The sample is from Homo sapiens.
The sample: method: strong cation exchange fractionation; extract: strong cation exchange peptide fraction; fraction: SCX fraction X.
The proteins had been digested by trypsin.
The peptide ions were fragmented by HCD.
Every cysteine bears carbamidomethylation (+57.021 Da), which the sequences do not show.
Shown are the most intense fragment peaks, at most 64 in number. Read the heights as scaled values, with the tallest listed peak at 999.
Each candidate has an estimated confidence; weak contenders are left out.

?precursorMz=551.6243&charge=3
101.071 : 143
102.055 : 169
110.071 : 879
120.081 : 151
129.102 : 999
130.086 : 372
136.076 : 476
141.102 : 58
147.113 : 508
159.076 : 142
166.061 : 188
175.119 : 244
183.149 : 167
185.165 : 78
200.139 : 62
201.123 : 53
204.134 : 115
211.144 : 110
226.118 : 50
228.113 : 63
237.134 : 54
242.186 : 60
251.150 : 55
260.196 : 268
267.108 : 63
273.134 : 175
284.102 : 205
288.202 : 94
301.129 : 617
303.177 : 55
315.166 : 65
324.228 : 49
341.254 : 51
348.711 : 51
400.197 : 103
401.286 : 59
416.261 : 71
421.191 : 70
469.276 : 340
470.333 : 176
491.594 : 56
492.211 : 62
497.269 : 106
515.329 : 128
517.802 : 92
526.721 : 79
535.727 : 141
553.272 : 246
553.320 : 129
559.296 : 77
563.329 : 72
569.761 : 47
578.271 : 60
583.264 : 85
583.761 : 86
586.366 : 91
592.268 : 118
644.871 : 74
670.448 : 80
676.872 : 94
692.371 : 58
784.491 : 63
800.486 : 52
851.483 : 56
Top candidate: YHVM(+15.99)ANHNSLPILK [near certain]
Theoretical neutral mass: 1651.8504 Da
Precursor error: +0.4 ppm
Bond coverage: 9 of 13
Protein match: Zinc finger protein 512 (ZNF512, Q96ME7)
Protein positions: 214-227
Taxon: Homo sapiens
Matched peaks:
ion	m/z
y1-H2O	129.102
H immonium	110.071
b2	301.129
y1	147.113
Y immonium	136.076
y1-NH3	130.086
y2	260.196
y4	470.333
a2	273.134
int(LP-CO)	183.149
b9^2	535.727
b10^2	592.268
int(LP)	211.144
y13^3	497.269
b3	400.197
y12^2	676.872
b10-H2O^2 13C	583.761
b10-H2O^2	583.264
y6	670.448
b9-H2O^2	526.721
y12-CH4SO^2	644.871
int(NSL)	315.166
y7	784.491
b8^2	492.211
y2-H2O	242.186
int(HV)	237.134
int(SL)	201.123
int(LPI)	324.228